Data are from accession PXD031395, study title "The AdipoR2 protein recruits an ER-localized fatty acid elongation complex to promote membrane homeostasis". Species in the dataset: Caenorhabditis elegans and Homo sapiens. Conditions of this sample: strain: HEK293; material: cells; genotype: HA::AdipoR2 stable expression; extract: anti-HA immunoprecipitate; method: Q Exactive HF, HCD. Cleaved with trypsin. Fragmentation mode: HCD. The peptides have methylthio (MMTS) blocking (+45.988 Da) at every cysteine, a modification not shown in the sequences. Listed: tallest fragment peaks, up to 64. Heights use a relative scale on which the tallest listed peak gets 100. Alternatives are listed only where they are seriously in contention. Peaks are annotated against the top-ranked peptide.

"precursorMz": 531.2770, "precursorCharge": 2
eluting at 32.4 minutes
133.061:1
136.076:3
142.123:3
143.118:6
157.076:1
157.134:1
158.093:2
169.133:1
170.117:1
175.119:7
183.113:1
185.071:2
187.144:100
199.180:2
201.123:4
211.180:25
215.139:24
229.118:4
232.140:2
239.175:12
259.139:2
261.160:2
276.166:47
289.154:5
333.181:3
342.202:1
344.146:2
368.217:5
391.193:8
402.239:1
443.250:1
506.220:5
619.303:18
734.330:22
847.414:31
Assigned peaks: 175.119 y1 +R; 276.166 y2 +T; 391.193 y3 +N(+0.98); 506.220 y4 +D; 619.303 y5 +I; 734.330 y6 +D; 847.414 y7 +L; 215.139 b2 +TL; 443.250 b4 +LD; 158.093 y1-NH3; 259.139 y2-NH3; 187.144 a2; 201.123 internal LD-CO; 229.118 internal LD; 342.202 internal LLD; 344.146 internal DID
Best hit: TLLDIDN(+0.98)TR
Confidence: near certain, 99%
Modifications: deamidation on N7
Chemical formula: C44H76N12O18
Theoretical neutral mass: 1060.5401 Da
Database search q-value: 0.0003
Protein match: Keratin, type I cytoskeletal 9 (KRT9, P35527)
Taxon: Homo sapiens
Measured neutral mass: 1060.539 Da
Residues whose order the peaks leave open: T1-L2